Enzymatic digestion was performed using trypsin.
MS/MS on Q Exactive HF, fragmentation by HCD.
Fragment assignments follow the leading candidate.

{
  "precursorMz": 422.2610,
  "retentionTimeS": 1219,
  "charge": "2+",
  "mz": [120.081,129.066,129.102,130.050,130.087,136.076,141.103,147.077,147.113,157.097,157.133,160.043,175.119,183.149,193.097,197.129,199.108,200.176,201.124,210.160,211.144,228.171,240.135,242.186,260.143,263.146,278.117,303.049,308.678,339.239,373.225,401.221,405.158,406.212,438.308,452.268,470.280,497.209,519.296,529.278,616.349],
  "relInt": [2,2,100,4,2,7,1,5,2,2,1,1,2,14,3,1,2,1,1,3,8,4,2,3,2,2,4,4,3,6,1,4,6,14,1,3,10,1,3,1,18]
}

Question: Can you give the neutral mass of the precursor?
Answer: 842.507 Da, from (m/z − 1.00728) × 2.

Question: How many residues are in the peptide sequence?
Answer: Residues: 7.

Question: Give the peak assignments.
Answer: 129.102: y1-H2O, 130.087: y1-NH3, 147.113: y1, 200.176: a2, 210.160: b2-H2O, 211.144: b2-NH3, 228.171: b2, 308.678: y5++, 519.296: y4, 616.349: y5

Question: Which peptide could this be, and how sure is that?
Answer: KVPM[+15.9949]KPK
Confidence: 0.90
Runners-up: none

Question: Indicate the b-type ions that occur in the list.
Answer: b2.